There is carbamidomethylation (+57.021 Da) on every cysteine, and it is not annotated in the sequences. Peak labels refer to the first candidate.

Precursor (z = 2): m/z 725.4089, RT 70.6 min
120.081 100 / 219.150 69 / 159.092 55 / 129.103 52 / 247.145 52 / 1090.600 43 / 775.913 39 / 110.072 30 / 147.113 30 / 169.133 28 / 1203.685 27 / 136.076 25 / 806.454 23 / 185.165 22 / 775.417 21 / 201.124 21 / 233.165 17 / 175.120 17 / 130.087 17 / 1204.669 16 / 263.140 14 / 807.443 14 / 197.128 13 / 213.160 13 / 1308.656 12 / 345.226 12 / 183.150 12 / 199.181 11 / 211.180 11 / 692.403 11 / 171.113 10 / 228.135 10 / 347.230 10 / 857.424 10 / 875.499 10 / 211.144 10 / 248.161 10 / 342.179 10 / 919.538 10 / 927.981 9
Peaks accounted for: {"y1 +K": 147.113, "y2 +T": 248.161, "y3 +V": 347.230, "y6 +TML": 692.403, "y7 +N": 806.454, "y8 +L": 919.538, "y10 +GN": 1090.600, "y11 +I": 1203.685, "b2 +VF": 247.145, "y1-H2O": 129.103, "y1-NH3": 130.087, "a2": 219.150, "internal IG": 171.113, "internal LV-CO": 185.165, "internal VT": 201.124, "internal LV": 213.160, "internal NL": 228.135, "internal NLN": 342.179, "Imm-F": 120.081}
Peptide candidates:
1. VFIGNLNTMLVTK: 0.99
Chemical formula: C66H112N16O18S; Error: -2.0 ppm; Share of listed intensity explained: 58%; Cleavages seen: 8 of 12; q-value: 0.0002; Order taken from the database: V1-F2, G4-N5, T8-L10

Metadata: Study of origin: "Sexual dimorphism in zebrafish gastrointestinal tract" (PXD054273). Sample species: Danio rerio. The sample: material: gastrointestinal tract. Proteins were digested with trypsin. Fragment spectra were generated by HCD and measured on Q Exactive HF.